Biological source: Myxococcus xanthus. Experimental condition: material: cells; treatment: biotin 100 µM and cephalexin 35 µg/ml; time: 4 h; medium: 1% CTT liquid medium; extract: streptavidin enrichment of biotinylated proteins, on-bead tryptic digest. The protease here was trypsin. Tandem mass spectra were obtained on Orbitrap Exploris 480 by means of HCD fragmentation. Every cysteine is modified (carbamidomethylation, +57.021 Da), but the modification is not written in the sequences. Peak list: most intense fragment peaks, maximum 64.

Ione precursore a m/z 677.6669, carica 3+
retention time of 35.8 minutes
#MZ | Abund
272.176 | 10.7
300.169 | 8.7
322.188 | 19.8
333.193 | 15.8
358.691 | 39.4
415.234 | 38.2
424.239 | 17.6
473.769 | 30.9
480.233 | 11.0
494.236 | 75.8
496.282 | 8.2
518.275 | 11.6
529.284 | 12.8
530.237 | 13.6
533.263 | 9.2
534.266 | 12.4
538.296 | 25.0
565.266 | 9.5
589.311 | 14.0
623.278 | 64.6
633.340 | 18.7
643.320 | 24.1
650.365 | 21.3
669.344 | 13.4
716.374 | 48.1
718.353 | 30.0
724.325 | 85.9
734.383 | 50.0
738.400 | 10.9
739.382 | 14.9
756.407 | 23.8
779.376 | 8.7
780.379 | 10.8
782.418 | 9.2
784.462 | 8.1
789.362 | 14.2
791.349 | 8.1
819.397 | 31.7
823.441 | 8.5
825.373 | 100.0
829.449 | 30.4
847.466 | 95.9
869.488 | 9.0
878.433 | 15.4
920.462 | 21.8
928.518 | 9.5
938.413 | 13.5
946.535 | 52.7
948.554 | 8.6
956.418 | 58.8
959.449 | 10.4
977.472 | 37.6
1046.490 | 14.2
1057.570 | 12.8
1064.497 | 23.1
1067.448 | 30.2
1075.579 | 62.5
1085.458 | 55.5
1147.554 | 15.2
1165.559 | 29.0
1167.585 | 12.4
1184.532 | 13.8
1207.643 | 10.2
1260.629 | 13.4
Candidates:
1) HPGLEVTLVEMTTEGDRF (high)
Modified residues: none
Monoisotopic mass: 2029.9779 Da
Precursor mass error: +0.5 ppm
Cleavages seen: 11 of 17
Organism: Myxococcus xanthus
Neutral mass: 2029.979 Da
Residues the ladder does not order: H1-E5, G15-D16, R17-F18
Explained peaks:
322.19 → y2
358.69 → b7-H2O++
415.23 → b8-H2O++
424.24 → b8++
473.77 → b9++
494.24 → y4
529.28 → b10-H2O++
534.27 → b5
538.30 → b10++
623.28 → y5
633.34 → b6
716.37 → b7-H2O
724.33 → y6
734.38 → b7
825.37 → y7
829.45 → b8-H2O
847.47 → b8
928.52 → b9-H2O
946.54 → b9
956.42 → y8
1057.57 → b10-H2O
1067.45 → y9-H2O
1075.58 → b10
1085.46 → y9
1184.53 → y10